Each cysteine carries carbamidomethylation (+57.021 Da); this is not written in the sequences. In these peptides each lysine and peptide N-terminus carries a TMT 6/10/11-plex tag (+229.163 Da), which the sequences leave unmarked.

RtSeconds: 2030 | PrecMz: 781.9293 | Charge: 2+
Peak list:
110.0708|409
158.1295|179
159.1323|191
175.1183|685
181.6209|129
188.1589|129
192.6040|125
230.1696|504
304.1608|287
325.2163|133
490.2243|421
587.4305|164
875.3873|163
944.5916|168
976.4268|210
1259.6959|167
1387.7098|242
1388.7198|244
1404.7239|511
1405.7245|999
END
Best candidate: KTQQEGEER [high]
Chemical formula: C59[13C]8H113N17[15N]2O23
Matched intensity: 46%
Backbone bonds with an ion: 6 of 8
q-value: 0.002
Protein match: Nucleolar protein 14 (NOP14, P78316)
Residues the ladder does not order: G6-E7
Ion assignments: [(175.12, "y1"), (230.17, "tag ion"), (304.16, "y2"), (490.22, "y4"), (587.43, "b1"), (875.39, "y7"), (944.59, "b4"), (976.43, "y8"), (1259.70, "b7")]

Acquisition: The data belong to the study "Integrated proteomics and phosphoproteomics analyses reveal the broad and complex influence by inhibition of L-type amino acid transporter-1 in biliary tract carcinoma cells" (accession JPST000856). Organism(s): Homo sapiens. Sample conditions: strain: KKU-100; material: biliary tract cancer cells; extract: whole proteome. Proteolysis was carried out with trypsin. Data acquired on Q Exactive.